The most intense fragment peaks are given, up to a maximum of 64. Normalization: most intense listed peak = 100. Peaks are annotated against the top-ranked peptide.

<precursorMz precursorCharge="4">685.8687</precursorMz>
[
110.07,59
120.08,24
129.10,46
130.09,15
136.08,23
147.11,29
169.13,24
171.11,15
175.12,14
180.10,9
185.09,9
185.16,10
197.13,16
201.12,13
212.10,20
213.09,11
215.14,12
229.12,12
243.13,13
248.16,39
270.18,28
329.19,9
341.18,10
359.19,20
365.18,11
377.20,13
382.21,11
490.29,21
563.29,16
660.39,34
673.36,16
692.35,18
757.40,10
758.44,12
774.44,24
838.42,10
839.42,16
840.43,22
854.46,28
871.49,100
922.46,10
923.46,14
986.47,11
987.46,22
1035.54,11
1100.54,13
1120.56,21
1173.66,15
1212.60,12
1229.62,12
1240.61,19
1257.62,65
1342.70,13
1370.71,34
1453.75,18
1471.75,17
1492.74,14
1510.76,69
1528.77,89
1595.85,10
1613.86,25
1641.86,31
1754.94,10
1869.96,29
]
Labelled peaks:
  110.07 H immonium
  129.10 y1-H2O
  130.09 y1-NH3
  147.11 y1
  171.11 int(GI)
  180.10 y3-H2O++
  185.09 int(PD-CO)
  197.13 int(LT-H2O)
  201.12 int(DL-CO)
  212.10 int(PN)
  213.09 int(PD)
  215.14 int(LT)
  229.12 int(DL)
  243.13 int(IE)
  248.16 y2
  341.18 b3
  359.19 y3-H2O
  377.20 y3
  382.21 b7++
  490.29 y4
  660.39 y6
  774.44 y7
  854.46 y8-NH3
  871.49 y8
  1120.56 b10
  1240.61 b11-NH3
  1257.62 b11
  1342.70 a12
  1370.71 b12
  1453.75 b13-H2O
  1471.75 b13
  1510.76 b14-H2O
  1528.77 b14
  1613.86 a15
  1641.86 b15
  1754.94 b16
  1869.96 b17
Sequence: KPDLHTAEVEHLTGILDPNGLIETK
Posterior probability: 99%
Runners-up: none found
Formula: C121H198N32O40 | Monoisotopic mass: 2739.4443 Da | Error: +0.5 ppm | Cleavages seen: 16 of 24 | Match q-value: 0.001 | Measured neutral mass: 2739.446 Da | Order taken from the database: K1-D3, L4-A7, E8-E10, G20-L21

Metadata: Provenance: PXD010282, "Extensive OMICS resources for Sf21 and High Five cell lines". Organisms in this study: Spodoptera frugiperda and Trichoplusia ni. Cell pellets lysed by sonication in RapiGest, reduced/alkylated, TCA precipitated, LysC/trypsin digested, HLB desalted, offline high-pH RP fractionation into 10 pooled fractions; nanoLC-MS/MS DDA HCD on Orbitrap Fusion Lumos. The protease here was trypsin. These are deconvoluted peaks, so an ion of higher charge, the precursor included, can appear at its 1+ m/z.